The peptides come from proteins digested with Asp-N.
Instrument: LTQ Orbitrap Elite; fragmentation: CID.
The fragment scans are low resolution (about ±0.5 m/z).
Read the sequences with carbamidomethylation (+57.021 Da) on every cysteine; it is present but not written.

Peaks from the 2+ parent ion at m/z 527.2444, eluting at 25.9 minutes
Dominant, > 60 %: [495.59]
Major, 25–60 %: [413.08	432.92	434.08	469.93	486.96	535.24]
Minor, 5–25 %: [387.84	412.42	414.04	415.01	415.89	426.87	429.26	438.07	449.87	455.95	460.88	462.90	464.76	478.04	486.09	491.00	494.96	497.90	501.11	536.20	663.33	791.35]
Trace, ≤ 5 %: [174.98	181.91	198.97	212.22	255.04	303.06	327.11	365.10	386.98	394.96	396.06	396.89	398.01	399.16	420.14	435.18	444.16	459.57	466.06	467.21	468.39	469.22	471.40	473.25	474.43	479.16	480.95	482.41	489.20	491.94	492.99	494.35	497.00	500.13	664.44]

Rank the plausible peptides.
DM[+15.9949]QKTMQR - 99%

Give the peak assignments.
469.93,y7++
535.24,y4+
663.33,y5+
536.20,y4+ M+1
791.35,y6+
501.11,b4-H2O+
174.98,y1+
664.44,y5+ M+1
303.06,y2+

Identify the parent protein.
Probable succinate dehydrogenase [ubiquinone] flavoprotein subunit, mitochondrial (sdh1, Q9UTJ7), residues 508 to 515.

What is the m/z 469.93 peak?
Assignment for m/z 469.93: y7++, i.e. the last 7 residues (MQKTMQR), charge 2+.

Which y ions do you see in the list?
y1, y2, y4, y5, y6 and y7.